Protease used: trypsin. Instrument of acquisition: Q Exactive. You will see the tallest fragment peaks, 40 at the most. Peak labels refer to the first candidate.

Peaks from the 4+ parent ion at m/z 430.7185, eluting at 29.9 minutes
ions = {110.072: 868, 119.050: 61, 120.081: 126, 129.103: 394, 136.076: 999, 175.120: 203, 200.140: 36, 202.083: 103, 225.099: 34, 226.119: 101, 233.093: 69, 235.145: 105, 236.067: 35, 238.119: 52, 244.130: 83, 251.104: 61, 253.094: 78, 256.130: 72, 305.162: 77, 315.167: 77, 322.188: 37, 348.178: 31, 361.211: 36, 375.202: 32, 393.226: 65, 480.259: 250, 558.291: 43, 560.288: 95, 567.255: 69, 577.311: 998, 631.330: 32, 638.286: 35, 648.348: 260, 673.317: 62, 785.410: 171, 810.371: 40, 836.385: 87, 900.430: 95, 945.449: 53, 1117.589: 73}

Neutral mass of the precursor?
The neutral mass is 1718.845 Da, from (m/z − 1.00728) × 4.

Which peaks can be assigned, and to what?
H immonium	110.072
F immonium	120.081
Y immonium	136.076
y1+	175.120
internal SN	202.083
internal DH-CO	225.099
a2+	235.145
internal APS-H2O	238.119
internal DK	244.130
internal DH	253.094
internal APS	256.130
y2-NH3+	305.162
internal SNI	315.167
y2+	322.188
y3+	393.226
y4+	480.259
y5-NH3+	560.288
y5+	577.311
y6+	648.348
y7+	785.410
y8+	900.430

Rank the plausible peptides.
VYDKSNIDHAPSAFR (confident)

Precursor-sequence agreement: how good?
theoretical_mz=430.7167; error=+4.2 ppm.

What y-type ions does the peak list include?
y1, y2, y3, y4, y5, y6, y7 and y8.

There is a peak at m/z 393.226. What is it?
Identity of m/z 393.226: y3+ - the last 3 residues (AFR), charge 1+.